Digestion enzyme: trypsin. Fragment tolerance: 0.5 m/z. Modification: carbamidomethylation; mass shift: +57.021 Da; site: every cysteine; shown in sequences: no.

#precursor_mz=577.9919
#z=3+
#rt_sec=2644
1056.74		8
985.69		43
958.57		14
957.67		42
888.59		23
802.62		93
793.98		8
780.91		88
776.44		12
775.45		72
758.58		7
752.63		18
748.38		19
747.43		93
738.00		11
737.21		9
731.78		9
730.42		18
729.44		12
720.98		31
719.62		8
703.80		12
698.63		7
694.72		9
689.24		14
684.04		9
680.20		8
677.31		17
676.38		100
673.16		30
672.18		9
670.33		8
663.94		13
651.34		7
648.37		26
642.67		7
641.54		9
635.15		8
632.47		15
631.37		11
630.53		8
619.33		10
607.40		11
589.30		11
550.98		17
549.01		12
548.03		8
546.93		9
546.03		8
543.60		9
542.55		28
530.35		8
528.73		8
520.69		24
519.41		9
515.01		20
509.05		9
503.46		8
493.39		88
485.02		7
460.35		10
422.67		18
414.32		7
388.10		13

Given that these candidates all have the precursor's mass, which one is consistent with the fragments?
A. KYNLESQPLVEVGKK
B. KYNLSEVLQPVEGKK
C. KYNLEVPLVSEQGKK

Option C: KYNLEVPLVSEQGKK.

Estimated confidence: 0.99
Peaks accounted for: 460.35 [y4] | 589.30 [y5] | 676.38 [y6] | 775.45 [y7] | 888.59 [y8] | 985.69 [y9] | 493.39 [y9++] | 607.40 [y11++] | 663.94 [y12++] | 720.98 [y13++] | 802.62 [y14++] | 519.41 [b4] | 648.37 [b5] | 747.43 [b6] | 422.67 [b7++] | 957.67 [b8] | 631.37 [b5-NH3] | 730.42 [b6-NH3] | 729.44 [b13++ or b6-H2O] | 677.31 [y6 13C] | 748.38 [b6 13C] | 776.44 [y7 13C] | 958.57 [b8 13C]